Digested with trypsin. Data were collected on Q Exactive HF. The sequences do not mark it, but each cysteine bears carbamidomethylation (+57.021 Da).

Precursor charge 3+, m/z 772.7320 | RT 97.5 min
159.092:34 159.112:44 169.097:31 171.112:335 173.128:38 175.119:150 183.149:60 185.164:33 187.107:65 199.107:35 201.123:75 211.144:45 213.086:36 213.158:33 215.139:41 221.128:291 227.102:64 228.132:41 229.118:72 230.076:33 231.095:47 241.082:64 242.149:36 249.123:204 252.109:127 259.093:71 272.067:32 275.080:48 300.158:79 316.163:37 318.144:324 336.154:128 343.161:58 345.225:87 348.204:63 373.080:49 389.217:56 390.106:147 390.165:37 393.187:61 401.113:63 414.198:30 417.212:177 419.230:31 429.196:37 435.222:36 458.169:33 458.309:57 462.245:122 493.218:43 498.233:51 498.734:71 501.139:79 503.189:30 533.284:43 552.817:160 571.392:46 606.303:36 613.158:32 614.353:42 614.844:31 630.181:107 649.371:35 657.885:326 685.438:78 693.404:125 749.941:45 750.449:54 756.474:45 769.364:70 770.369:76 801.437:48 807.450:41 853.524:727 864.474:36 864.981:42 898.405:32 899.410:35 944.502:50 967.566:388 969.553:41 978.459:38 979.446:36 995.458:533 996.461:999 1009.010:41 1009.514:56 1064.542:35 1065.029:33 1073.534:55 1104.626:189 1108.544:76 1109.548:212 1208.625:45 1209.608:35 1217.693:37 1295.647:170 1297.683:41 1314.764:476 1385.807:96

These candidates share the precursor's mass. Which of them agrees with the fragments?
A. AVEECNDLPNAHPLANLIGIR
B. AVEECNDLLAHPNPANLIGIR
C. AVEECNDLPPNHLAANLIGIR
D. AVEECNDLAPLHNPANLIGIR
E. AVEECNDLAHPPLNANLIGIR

D, i.e. AVEECNDLAPLHNPANLIGIR. b and y ions matched in the spectrum: 17 for A, 19 for B, 17 for C, 24 for D and 19 for E.

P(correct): 0.99
Peak annotations:
| m/z | ion |
|---|---|
| 171.112 | b2 |
| 175.119 | y1 |
| 300.158 | b3 |
| 343.161 | int NDL |
| 345.225 | y3 |
| 348.204 | int PLH |
| 390.106 | int CND |
| 414.198 | int NDLA |
| 429.196 | b4 |
| 458.309 | y4 |
| 462.245 | int PLHN |
| 503.189 | int CNDL |
| 552.817 | y10²⁺ |
| 571.392 | y5 |
| 649.371 | y12-NH3²⁺ |
| 657.885 | y12²⁺ |
| 685.438 | y6 |
| 693.404 | y13²⁺ |
| 749.941 | y14²⁺ |
| 750.449 | y14²⁺+i |
| 756.474 | y7 |
| 807.450 | y15²⁺ |
| 853.524 | y8 |
| 864.474 | y16²⁺ |
| 864.981 | y16²⁺+i |
| 944.502 | y17²⁺ |
| 967.566 | y9 |
| 1009.010 | y18²⁺ |
| 1009.514 | y18²⁺+i |
| 1064.542 | y19-H2O²⁺ |
| 1065.029 | y19-NH3²⁺ |
| 1073.534 | y19²⁺ |
| 1104.626 | y10 |
| 1217.693 | y11 |
| 1314.764 | y12 |
| 1385.807 | y13 |